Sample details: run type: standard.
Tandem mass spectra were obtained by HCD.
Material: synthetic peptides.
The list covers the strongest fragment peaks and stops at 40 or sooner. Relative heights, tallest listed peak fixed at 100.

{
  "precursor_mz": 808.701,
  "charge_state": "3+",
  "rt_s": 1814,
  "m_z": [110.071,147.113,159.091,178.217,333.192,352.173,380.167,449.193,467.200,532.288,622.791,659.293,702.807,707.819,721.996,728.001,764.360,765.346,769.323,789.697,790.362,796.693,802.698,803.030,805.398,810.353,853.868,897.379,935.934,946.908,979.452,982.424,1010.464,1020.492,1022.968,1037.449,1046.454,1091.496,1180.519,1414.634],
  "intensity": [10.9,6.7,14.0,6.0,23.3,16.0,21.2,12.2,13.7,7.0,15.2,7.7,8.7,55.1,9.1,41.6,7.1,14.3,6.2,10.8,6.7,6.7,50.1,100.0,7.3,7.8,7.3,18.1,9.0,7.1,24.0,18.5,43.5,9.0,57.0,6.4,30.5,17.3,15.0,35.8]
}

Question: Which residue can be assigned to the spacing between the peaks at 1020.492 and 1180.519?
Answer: Spacing 160.027 -> cysteine (C) with carbamidomethylation, residue mass 160.031.

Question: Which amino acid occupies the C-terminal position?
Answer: The residue is lysine (K).

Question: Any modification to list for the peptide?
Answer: Yes, the peptide carries carbamidomethylation on C13.

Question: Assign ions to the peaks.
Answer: 110.07 imm. H | 147.11 y1 | 159.09 imm. W | 333.19 y2 | 352.17 a4 | 380.17 b4 | 449.19 b9^2+ | 467.20 b5 | 532.29 y4 | 622.79 b12^2+ | 659.29 y10^2+ | 702.81 b13^2+ | 707.82 y11^2+ | 728.00 y18^3+ | 764.36 y12^2+ | 769.32 b8 | 789.70 y20^3+ | 802.70 parent-H2O^3+ | 803.03 parent-NH3^3+ | 805.40 y6 | 810.35 b15^2+ | 853.87 b16^2+ | 897.38 b9 | 935.93 y15^2+ | 946.91 b17^2+ | 979.45 y16^2+ | 982.42 b18^2+ | 1010.46 b10 | 1020.49 y8 | 1022.97 y17^2+ | 1037.45 b19-H2O^2+ | 1046.45 b19^2+ | 1091.50 y18^2+ | 1180.52 y9 | 1414.63 y11

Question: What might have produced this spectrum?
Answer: GGQHSSSQQLPHC(+57.02)SQSWAQWK
Estimated probability: 99%